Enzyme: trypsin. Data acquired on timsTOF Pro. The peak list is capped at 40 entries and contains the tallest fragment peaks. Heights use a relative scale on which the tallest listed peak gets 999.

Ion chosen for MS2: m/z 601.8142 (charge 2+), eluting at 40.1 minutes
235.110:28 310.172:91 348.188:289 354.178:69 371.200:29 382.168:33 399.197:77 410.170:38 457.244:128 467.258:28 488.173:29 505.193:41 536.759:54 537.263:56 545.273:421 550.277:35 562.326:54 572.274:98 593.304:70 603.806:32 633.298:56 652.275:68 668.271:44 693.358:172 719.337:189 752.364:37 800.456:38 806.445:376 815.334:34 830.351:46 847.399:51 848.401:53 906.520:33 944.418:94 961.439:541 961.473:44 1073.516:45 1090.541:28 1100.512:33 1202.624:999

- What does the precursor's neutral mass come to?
  Neutral mass: 1201.614 Da; formula: (m/z − 1.00728) × 2.

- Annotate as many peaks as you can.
  310.172 y2, 457.244 y3, 572.274 y4, 719.337 y5, 847.399 y6, 961.439 y7, 545.273 y8^2, 944.418 y7-17, 536.759 y8-17^2, 467.258 b4-17, 593.304 parent-17^2, 1202.624 parent, 371.200 internal-KNQ, 410.170 internal-FDF, 537.263 y8-17^2 isotope, 848.401 y6 isotope

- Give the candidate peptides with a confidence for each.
  #1 IKNQFDFYK - 99%

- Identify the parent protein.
  Uncharacterized protein (SAMN05444388_11124, A0A1M5T826), residues 580 to 588.

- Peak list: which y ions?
  y2, y3, y4, y5, y6, y7 and y8.

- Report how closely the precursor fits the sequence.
  m/z (calc) = 601.8139; error = +0.6 ppm.

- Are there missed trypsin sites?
  Missed cleavages: 1; C-terminal to K2.